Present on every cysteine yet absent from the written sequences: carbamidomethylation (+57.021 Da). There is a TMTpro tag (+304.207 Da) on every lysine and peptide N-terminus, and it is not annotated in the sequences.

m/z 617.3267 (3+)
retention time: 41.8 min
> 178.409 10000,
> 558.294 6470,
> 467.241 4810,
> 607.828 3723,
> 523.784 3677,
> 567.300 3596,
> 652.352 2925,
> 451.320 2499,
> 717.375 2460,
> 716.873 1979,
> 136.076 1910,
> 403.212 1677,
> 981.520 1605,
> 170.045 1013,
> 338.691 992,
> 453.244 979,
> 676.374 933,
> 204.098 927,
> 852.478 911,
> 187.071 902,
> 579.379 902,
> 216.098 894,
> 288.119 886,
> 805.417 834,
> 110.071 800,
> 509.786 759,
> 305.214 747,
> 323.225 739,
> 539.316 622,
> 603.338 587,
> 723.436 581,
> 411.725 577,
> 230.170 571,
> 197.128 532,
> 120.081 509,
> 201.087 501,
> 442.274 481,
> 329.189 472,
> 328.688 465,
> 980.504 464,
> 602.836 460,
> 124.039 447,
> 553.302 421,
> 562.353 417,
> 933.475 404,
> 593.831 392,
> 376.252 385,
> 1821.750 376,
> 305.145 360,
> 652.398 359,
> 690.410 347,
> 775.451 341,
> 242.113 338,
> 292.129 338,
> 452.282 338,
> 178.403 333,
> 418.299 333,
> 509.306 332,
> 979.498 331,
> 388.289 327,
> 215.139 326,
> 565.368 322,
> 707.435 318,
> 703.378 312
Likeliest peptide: AYHEQLSVAEITNA (0.99)
PTMs: only the fixed ones
Molecular formula: C75[13C]7H129N19[15N]2O27
Calculated monoisotopic mass: 1848.9542 Da
Precursor mass error: +2.2 ppm
Matched intensity: 59%
Cleavages seen: 11 of 13
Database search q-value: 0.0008
Termini: one end was not made by the enzyme
Stretches of unproven order: V8-A9, N13-A14
Assignments: 204.10 = y2; 305.15 = y3; 717.38 = y7; 376.25 = b1; 539.32 = b2; 676.37 = b3; 338.69 = b3++; 805.42 = b4; 403.21 = b4++; 933.48 = b5; 467.24 = b5++; 523.78 = b6++; 567.30 = b7++; 652.35 = b9++; 716.87 = b10++; 187.07 = y2-NH3; 288.12 = y3-NH3; 558.29 = b7-H2O++; 607.83 = b8-H2O++; 197.13 = int(IT-H2O); 201.09 = int(AE); 215.14 = int(IT); 216.10 = int(TN); 110.07 = immonium H; 136.08 = immonium Y; 305.21 = intact tag

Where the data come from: Source species: Homo sapiens. Recorded for this sample: strain: HCT116; material: cell lysate; extract: soluble fraction after 48-58 °C heat gradient; multiplexed treatments: water control, O-acetyl-ADP-ribose, ADP-ribose, nicotinamide, NAD, AMP (1 mM each). The peptides result from digestion with trypsin. MS/MS on Orbitrap Fusion Lumos, fragmentation by HCD.